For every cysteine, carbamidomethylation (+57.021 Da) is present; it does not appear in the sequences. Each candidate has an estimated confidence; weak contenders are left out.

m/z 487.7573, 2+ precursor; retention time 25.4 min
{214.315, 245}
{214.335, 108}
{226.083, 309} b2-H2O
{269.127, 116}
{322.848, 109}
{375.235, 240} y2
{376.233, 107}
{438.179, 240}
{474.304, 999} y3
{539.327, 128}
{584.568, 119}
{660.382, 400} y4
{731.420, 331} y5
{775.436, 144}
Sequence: ENAWVK(lac)R [fairly confident, 90%]
Modifications: lactylation on K6
Molecular formula: C43H67N13O13
Mass error: +2.0 ppm
Intensity explained: 63%
Backbone bonds with an ion: 4 of 6
From protein: Eukaryotic translation initiation factor 4B (EIF4B, P23588)
Location: 481-487
Precursor neutral mass: 973.500 Da

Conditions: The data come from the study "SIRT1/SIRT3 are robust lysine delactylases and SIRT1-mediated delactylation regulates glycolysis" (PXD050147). The material is from Homo sapiens. Recorded for this sample: strain: HepG2; material: cells; health: hepatoblastoma; genotype: SIRT1 knockout; extract: lysine lactylation peptide enrichment (pan anti-Kla). The digestion used trypsin. Mass spectrometer: Q Exactive HF. Fragmentation method: HCD.